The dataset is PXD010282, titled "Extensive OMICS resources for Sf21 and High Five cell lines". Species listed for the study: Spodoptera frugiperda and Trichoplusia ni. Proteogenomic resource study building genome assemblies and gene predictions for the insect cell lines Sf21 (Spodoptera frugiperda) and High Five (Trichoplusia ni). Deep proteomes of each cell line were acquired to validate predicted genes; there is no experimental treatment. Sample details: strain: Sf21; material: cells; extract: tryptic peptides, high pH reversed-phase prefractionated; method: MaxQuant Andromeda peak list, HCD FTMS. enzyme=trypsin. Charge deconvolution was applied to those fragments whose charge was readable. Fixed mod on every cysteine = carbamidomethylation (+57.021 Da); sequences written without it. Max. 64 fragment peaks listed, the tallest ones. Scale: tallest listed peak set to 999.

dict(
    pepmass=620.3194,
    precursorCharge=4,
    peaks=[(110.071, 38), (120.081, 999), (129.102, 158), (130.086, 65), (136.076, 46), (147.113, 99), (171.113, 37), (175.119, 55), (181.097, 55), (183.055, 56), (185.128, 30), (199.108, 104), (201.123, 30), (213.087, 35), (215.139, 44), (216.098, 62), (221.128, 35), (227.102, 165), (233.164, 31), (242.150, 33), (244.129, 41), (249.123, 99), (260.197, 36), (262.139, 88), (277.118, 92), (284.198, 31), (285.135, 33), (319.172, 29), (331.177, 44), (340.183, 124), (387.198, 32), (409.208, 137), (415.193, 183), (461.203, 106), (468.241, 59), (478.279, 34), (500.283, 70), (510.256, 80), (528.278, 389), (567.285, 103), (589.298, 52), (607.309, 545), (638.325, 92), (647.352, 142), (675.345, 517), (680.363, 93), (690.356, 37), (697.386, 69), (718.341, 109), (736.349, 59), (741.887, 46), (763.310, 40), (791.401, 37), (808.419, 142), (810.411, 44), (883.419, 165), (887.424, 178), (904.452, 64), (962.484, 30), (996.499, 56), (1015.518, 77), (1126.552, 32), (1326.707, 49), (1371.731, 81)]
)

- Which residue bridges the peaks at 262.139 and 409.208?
  The gap comes to 147.069. The residue that fits is phenylalanine (F), residue mass 147.068.

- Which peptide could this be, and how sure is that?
  REELFPDKPELQIFEPTFDK, 0.99

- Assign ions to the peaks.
  - 147.113: y1
- 262.139: y2
- 409.208: y3
- 510.256: y4
- 607.309: y5
- 736.349: y6
- 883.419: y7
- 996.499: y8
- 415.193: b3
- 528.278: b4
- 675.345: b5
- 887.424: b7
- 1015.518: b8
- 741.887: b12 2+
- 129.102: y1-H2O
- 130.086: y1-NH3
- 244.129: y2-H2O
- 589.298: y5-H2O
- 718.341: y6-H2O
- 387.198: a3
- 500.283: a4
- 647.352: a5
- 171.113: int. PT-CO
- 181.097: int. PT-H2O
- 199.108: int. PT
- 213.087: int. PD
- 221.128: int. TF-CO
- 227.102: int. PE
- 242.150: int. LQ
- 249.123: int. TF
- 277.118: int. FE
- 461.203: int. PTFD
- 468.241: int. PELQ
- 680.363: int. PDKPEL
- 120.081: Imm-F

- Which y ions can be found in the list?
  y1, y2, y3, y4, y5, y6, y7 and y8.

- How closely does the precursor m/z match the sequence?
  Using the theoretical m/z of 620.3192, one obtains an error of +0.3 ppm.

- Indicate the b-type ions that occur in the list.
  b3, b4, b5, b7, b8 and b12.

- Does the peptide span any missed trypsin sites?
  1, located after R1.